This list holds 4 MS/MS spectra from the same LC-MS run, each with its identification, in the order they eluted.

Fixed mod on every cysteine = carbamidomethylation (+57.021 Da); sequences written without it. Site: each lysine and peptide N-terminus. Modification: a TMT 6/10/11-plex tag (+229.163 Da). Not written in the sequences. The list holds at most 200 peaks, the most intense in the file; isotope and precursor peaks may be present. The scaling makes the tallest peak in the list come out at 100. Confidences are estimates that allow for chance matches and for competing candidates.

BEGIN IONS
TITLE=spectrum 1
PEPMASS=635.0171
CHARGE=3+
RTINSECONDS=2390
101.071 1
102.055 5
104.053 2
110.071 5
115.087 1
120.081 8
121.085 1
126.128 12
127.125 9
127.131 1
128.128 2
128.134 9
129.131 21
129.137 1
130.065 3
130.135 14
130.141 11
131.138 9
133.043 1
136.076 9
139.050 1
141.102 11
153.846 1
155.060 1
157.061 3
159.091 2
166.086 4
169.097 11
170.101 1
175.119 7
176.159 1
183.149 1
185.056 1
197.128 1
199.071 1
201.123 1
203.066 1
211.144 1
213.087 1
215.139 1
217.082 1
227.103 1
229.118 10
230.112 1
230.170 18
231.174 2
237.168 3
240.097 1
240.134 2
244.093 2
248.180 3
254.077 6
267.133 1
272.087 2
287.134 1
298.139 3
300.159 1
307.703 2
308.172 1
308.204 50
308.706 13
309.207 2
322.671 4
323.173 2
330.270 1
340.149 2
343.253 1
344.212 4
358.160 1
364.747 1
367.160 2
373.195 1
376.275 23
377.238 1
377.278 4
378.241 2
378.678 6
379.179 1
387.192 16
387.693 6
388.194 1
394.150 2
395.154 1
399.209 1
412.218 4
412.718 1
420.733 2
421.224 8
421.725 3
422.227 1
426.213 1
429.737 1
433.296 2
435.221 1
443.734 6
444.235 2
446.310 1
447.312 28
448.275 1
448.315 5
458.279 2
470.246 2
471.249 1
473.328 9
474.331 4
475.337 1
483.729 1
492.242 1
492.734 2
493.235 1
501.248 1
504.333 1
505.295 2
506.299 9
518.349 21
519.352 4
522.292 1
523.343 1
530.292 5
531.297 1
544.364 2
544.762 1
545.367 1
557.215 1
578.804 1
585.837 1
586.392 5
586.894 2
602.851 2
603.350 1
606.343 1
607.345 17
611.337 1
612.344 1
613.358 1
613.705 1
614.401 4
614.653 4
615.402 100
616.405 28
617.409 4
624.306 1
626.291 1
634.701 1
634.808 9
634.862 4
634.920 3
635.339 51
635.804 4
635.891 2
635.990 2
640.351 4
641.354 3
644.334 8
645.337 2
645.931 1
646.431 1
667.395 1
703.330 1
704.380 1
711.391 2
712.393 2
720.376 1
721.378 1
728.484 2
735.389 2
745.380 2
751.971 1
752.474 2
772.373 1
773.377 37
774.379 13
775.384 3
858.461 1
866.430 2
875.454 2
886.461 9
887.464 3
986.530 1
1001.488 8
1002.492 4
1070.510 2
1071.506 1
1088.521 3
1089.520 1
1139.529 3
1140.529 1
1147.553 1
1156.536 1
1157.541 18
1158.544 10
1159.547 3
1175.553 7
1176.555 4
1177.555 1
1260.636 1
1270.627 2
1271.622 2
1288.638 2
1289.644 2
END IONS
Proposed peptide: NWNEIDSSLPAAK
Assignment confidence: 99%
PTMs: only the fixed ones
Molecular formula: C79[13C]8H137N19[15N]2O26
Peak assignments: 102.06 -> E immonium, 126.13 -> tag reporter, 127.13 -> tag reporter, 127.13 -> tag reporter, 128.13 -> tag reporter, 128.13 -> tag reporter, 129.13 -> tag reporter, 129.14 -> tag reporter, 130.14 -> tag reporter, 130.14 -> tag reporter, 131.14 -> tag reporter, 141.10 -> PA-CO internal, 159.09 -> W immonium, 169.10 -> PA internal, 170.10 -> PA internal iso1, 183.15 -> LP-CO internal, 185.06 -> DS-H2O internal, 201.12 -> SL internal, 203.07 -> DS internal, 211.14 -> LP internal, 229.12 -> ID internal, 230.17 -> intact tag, 231.17 -> intact tag iso1, 240.13 -> PAA internal, 244.09 -> NE internal, 308.20 -> y4++, 308.71 -> y4++ iso1, 309.21 -> y4++ iso2, 340.15 -> EID-H2O internal, 344.21 -> b1, 358.16 -> EID internal, 364.75 -> y5++, 376.28 -> y1, 377.28 -> y1 iso1, 447.31 -> y2, 448.32 -> y2 iso1, 518.35 -> y3, 519.35 -> y3 iso1, 530.29 -> b2, 531.30 -> b2 iso1, 615.40 -> y4, 616.41 -> y4 iso1, 617.41 -> y4 iso2, 644.33 -> b3, 645.34 -> b3 iso1, 728.48 -> y5, 745.38 -> a4, 773.38 -> b4, 774.38 -> b4 iso1, 775.38 -> b4 iso2, 858.46 -> a5, 886.46 -> b5, 887.46 -> b5 iso1, 1001.49 -> b6, 1002.49 -> b6 iso1, 1070.51 -> b7-H2O, 1071.51 -> b7-H2O iso1, 1088.52 -> b7, 1089.52 -> b7 iso1, 1147.55 -> a8, 1157.54 -> b8-H2O, 1158.54 -> b8-H2O iso1, 1159.55 -> b8-H2O iso2, 1175.55 -> b8, 1176.56 -> b8 iso1, 1177.56 -> b8 iso2, 1260.64 -> a9, 1270.63 -> b9-H2O, 1271.62 -> b9-H2O iso1, 1288.64 -> b9, 1289.64 -> b9 iso1

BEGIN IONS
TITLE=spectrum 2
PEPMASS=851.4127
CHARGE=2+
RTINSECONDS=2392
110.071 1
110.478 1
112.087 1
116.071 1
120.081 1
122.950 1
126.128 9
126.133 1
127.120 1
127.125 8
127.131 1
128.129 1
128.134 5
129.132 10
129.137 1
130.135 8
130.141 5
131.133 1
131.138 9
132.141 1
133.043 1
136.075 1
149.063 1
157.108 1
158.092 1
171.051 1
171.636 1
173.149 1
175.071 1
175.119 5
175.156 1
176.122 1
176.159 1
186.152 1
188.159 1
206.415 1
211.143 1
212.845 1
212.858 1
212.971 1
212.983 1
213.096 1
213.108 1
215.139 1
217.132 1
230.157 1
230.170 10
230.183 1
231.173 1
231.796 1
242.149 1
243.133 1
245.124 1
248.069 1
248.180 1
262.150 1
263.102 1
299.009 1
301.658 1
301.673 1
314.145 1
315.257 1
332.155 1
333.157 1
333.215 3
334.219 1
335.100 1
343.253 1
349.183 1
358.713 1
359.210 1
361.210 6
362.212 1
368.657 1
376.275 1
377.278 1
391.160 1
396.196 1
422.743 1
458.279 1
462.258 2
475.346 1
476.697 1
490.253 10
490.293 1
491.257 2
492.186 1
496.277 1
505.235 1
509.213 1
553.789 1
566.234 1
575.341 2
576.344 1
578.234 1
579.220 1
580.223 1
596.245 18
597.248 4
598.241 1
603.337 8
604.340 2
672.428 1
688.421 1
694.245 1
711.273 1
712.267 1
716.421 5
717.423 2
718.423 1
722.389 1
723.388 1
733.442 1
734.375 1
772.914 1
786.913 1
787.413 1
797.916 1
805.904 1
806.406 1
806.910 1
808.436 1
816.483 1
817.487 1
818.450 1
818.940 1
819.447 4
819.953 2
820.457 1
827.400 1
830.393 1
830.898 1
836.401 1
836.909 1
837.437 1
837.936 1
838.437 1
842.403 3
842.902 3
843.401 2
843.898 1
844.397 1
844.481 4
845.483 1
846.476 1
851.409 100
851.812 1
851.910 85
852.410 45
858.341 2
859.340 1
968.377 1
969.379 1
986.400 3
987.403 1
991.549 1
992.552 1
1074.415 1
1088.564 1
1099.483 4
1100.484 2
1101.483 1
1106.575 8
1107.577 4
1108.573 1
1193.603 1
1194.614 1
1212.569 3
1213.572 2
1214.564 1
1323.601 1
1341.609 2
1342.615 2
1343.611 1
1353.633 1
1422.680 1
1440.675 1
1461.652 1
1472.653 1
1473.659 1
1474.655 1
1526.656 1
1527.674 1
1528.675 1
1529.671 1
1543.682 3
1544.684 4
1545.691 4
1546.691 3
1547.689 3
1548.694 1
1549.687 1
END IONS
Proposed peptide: MEIIQFDSCSSR
Assignment confidence: 99%
PTMs: only the fixed ones
Molecular formula: C68[13C]4H117N18[15N]O24S2
Peak assignments: 112.09 -> R-NH3 immonium, 120.08 -> F immonium, 126.13 -> tag reporter, 126.13 -> tag reporter, 127.12 -> tag reporter, 127.13 -> tag reporter, 127.13 -> tag reporter, 128.13 -> tag reporter, 128.13 -> tag reporter, 129.13 -> tag reporter, 129.14 -> tag reporter, 130.14 -> tag reporter, 130.14 -> tag reporter, 131.13 -> tag reporter, 131.14 -> tag reporter, 132.14 -> tag reporter iso1, 133.04 -> C(cam) immonium, 157.11 -> y1-H2O, 158.09 -> y1-NH3, 175.07 -> SS internal, 175.12 -> y1, 176.12 -> y1 iso1, 215.14 -> EI-CO internal, 230.17 -> intact tag, 231.17 -> intact tag iso1, 242.15 -> IQ internal, 243.13 -> EI internal, 245.12 -> y2-NH3, 248.07 -> SC internal, 262.15 -> y2, 263.10 -> FD internal, 332.16 -> y3-NH3, 333.16 -> y3-NH3 iso1, 333.22 -> a1, 334.22 -> a1 iso1, 335.10 -> SCS internal, 349.18 -> y3, 361.21 -> b1, 362.21 -> b1 iso1, 391.16 -> QFD internal, 462.26 -> a2, 490.25 -> b2, 491.26 -> b2 iso1, 492.19 -> y4-NH3, 509.21 -> y4, 575.34 -> a3, 576.34 -> a3 iso1, 578.23 -> y5-H2O, 579.22 -> y5-NH3, 580.22 -> y5-NH3 iso1, 596.25 -> y5, 597.25 -> y5 iso1, 603.34 -> b3, 604.34 -> b3 iso1, 688.42 -> a4, 694.25 -> y6-NH3, 711.27 -> y6, 716.42 -> b4, 717.42 -> b4 iso1, 718.42 -> b4 iso2, 816.48 -> a5, 817.49 -> a5 iso1, 842.40 -> prec-H2O++, 842.90 -> prec-H2O++ iso1, 843.40 -> prec-H2O++ iso2, 843.90 -> prec-H2O++ iso3, 844.48 -> b5, 845.48 -> b5 iso1, 851.41 -> prec++, 851.91 -> prec++ iso1, 852.41 -> prec++ iso2, 858.34 -> y7, 859.34 -> y7 iso1, 969.38 -> y8-NH3, 986.40 -> y8, 987.40 -> y8 iso1, 991.55 -> b6, 992.55 -> b6 iso1, 1088.56 -> b7-H2O, 1099.48 -> y9, 1100.48 -> y9 iso1, 1101.48 -> y9 iso2, 1106.58 -> b7, 1107.58 -> b7 iso1, 1108.57 -> b7 iso2, 1193.60 -> b8, 1194.61 -> b8 iso1, 1212.57 -> y10, 1213.57 -> y10 iso1, 1214.56 -> y10 iso2, 1323.60 -> y11-H2O, 1341.61 -> y11, 1342.62 -> y11 iso1, 1343.61 -> y11 iso2, 1353.63 -> b9, 1440.68 -> b10

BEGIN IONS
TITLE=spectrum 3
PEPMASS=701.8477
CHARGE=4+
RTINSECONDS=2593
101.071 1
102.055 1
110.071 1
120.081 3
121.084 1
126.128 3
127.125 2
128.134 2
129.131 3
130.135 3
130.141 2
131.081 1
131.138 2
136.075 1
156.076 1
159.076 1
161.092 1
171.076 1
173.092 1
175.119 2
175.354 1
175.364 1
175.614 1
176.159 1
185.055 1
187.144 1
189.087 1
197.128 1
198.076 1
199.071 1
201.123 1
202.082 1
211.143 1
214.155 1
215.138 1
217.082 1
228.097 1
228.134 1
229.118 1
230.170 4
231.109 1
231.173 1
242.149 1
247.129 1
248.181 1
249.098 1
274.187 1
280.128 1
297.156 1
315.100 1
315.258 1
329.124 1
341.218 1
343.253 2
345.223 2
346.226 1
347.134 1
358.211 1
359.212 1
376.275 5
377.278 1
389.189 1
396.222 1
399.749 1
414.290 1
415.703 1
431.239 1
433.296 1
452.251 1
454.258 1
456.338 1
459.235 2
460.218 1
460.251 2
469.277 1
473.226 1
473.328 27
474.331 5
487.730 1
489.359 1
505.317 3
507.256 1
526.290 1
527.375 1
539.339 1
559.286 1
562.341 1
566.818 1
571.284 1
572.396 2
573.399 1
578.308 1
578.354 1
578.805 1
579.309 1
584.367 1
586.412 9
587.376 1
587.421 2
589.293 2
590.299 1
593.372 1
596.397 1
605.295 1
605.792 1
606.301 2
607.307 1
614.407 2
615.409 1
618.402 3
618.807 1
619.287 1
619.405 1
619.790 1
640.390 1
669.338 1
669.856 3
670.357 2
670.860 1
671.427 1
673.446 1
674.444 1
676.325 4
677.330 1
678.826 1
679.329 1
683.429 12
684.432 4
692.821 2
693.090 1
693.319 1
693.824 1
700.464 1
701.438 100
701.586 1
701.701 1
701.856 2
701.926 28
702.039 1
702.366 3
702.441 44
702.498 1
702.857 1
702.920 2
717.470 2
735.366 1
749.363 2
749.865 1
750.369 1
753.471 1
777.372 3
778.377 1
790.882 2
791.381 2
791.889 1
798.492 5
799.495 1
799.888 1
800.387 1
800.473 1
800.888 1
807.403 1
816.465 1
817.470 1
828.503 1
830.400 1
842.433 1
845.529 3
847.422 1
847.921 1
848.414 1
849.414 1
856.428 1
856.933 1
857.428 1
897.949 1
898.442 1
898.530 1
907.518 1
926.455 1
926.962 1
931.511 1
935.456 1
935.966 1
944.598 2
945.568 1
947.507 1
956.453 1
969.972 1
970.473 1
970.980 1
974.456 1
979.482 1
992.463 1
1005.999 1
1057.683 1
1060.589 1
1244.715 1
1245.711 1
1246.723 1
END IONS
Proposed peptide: GGFTDTYEHFLTLTGSATSEDAVR
Assignment confidence: 99%
PTMs: only the fixed ones
Molecular formula: C120[13C]4H187N30[15N]O43
Peak assignments: 102.06 -> E immonium, 110.07 -> H immonium, 120.08 -> F immonium, 121.08 -> F immonium iso1, 126.13 -> tag reporter, 127.13 -> tag reporter, 128.13 -> tag reporter, 129.13 -> tag reporter, 130.14 -> tag reporter, 130.14 -> tag reporter, 131.14 -> tag reporter, 136.08 -> Y immonium, 175.12 -> y1, 230.17 -> intact tag, 231.17 -> intact tag iso1, 274.19 -> y2, 345.22 -> y3, 346.23 -> y3 iso1, 389.19 -> y7++, 415.70 -> y8-H2O++, 460.25 -> y4, 487.73 -> y10-H2O++, 571.28 -> y5-H2O, 589.29 -> y5, 590.30 -> y5 iso1, 619.29 -> b9++, 619.79 -> b9++ iso1, 676.33 -> y6, 677.33 -> y6 iso1, 692.82 -> b10++, 693.32 -> b10++ iso1, 693.82 -> b10++ iso2, 749.36 -> b11++, 749.87 -> b11++ iso1, 750.37 -> b11++ iso2, 777.37 -> y7, 778.38 -> y7 iso1, 790.88 -> b12-H2O++, 791.38 -> b12-H2O++ iso1, 791.89 -> b12-H2O++ iso2, 799.89 -> b12++, 800.39 -> b12++ iso1, 800.89 -> b12++ iso2, 830.40 -> y8-H2O, 847.42 -> b13-H2O++, 847.92 -> b13-H2O++ iso1, 848.41 -> y8, 849.41 -> y8 iso1, 856.43 -> b13++, 856.93 -> b13++ iso1, 857.43 -> b13++ iso2, 897.95 -> b14-H2O++, 926.46 -> b15-H2O++, 926.96 -> b15-H2O++ iso1, 935.46 -> prec+++, 969.97 -> b16-H2O++, 970.47 -> b16-H2O++ iso1, 970.98 -> b16-H2O++ iso2, 974.46 -> y10-H2O, 992.46 -> y10

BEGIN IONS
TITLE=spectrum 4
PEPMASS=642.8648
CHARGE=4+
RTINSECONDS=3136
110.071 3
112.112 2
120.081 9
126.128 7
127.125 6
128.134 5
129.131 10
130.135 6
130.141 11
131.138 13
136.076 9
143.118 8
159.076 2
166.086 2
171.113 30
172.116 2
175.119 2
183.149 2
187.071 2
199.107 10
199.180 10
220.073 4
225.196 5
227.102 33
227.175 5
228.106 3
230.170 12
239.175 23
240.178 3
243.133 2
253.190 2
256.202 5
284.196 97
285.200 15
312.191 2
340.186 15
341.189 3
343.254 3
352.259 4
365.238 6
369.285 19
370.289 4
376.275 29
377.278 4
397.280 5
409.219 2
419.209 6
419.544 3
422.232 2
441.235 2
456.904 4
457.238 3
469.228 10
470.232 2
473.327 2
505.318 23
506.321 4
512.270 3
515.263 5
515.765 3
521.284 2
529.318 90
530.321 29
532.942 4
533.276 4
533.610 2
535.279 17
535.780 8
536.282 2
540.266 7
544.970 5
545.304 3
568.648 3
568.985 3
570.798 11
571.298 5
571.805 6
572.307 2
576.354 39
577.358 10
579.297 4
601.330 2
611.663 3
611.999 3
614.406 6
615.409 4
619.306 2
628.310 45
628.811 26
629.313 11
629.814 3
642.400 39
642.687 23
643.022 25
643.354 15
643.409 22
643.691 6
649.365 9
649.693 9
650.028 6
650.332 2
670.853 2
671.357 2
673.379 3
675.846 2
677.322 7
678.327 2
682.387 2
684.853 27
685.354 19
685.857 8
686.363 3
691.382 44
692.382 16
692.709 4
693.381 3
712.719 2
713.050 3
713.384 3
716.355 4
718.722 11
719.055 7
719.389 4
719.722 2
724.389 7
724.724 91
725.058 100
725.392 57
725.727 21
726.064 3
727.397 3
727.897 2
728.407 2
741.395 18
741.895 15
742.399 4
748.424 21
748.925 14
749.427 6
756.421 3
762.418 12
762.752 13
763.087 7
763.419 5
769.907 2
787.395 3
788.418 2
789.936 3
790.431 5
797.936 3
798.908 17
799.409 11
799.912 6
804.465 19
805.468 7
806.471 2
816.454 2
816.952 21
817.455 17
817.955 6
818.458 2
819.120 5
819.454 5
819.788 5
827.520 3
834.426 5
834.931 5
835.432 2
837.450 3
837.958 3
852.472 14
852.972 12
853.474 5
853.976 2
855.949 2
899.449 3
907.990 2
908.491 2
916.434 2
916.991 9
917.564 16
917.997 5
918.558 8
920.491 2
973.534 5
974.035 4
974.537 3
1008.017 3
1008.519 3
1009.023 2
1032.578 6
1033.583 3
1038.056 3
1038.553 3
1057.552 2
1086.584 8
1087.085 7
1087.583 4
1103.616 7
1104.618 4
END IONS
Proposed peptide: LGLLPEIEAHYADLLDAEK
Assignment confidence: 99%
PTMs: only the fixed ones
Molecular formula: C112[13C]8H192N24[15N]2O35
Peak assignments: 110.07 -> H immonium, 126.13 -> tag reporter, 127.13 -> tag reporter, 128.13 -> tag reporter, 129.13 -> tag reporter, 130.14 -> tag reporter, 130.14 -> tag reporter, 131.14 -> tag reporter, 136.08 -> Y immonium, 230.17 -> intact tag, 284.20 -> GLL internal, 285.20 -> GLL internal iso1, 340.19 -> LPE internal, 341.19 -> LPE internal iso1, 343.25 -> b1, 376.28 -> y1, 377.28 -> y1 iso1, 469.23 -> PEIE internal, 470.23 -> PEIE internal iso1, 505.32 -> y2, 506.32 -> y2 iso1, 535.28 -> y12+++, 540.27 -> PEIEA internal, 576.35 -> y3, 577.36 -> y3 iso1, 677.32 -> PEIEAH internal, 678.33 -> PEIEAH internal iso1, 691.38 -> y4, 692.38 -> y4 iso1, 693.38 -> y4 iso2, 804.47 -> y5, 805.47 -> y5 iso1, 806.47 -> y5 iso2, 1032.58 -> y7, 1033.58 -> y7 iso1, 1086.58 -> y8-NH3, 1087.58 -> y8-NH3 iso1, 1103.62 -> y8, 1104.62 -> y8 iso1

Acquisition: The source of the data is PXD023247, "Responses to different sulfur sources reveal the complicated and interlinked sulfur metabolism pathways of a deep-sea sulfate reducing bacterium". The sample derives from Oceanidesulfovibrio marinus. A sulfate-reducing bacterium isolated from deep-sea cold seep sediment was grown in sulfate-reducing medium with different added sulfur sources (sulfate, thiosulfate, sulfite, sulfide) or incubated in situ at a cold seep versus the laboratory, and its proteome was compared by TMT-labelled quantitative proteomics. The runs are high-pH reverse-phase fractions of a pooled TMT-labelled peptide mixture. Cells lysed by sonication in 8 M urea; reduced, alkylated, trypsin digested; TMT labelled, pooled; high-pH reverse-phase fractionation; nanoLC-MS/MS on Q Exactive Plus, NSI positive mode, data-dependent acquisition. Sample conditions: run type: fraction series; strain: CS1; material: cells. Protein cleavage by trypsin. Instrument: Q Exactive Plus; fragmentation: HCD.